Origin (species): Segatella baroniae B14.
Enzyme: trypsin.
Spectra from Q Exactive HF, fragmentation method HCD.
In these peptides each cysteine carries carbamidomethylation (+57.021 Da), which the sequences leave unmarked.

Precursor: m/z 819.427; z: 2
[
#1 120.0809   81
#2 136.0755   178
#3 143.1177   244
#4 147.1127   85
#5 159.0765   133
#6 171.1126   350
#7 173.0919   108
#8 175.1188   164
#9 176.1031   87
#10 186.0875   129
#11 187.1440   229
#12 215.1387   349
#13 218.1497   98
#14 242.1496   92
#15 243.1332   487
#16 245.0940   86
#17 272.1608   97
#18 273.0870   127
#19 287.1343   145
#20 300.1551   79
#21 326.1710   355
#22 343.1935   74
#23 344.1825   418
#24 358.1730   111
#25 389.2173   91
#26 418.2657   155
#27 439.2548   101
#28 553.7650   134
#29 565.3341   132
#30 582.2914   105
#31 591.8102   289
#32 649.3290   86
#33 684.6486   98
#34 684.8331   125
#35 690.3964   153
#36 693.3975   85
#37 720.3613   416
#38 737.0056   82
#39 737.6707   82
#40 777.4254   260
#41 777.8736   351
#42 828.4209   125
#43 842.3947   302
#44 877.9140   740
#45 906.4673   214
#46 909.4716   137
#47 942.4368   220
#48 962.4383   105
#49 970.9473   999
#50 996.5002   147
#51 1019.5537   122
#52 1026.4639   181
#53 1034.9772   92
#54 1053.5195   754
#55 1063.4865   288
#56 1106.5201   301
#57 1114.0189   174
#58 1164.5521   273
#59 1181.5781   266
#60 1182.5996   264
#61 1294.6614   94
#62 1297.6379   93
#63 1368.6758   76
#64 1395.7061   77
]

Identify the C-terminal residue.
Lysine [K].

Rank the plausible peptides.
LETLQGSSEQFSLAK, fairly confident, 90%

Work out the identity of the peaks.
147.1127 [y1 +K] | 218.1497 [y2 +A] | 418.2657 [y4 +SL] | 565.3341 [y5 +F] | 693.3975 [y6 +Q] | 909.4716 [y8 +SE] | 996.5002 [y9 +S] | 1053.5195 [y10 +G] | 1181.5781 [y11 +Q] | 1294.6614 [y12 +L] | 1395.7061 [y13 +T] | 243.1332 [b2 +LE] | 344.1825 [b3 +T] | 1164.5521 [y11-NH3] | 582.2914 [y11-H2O++] | 326.1710 [b3-H2O] | 439.2548 [b4-H2O] | 215.1387 [a2] | 272.1608 [internal SLA] | 120.0809 [imm. F]

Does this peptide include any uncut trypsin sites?
None were missed.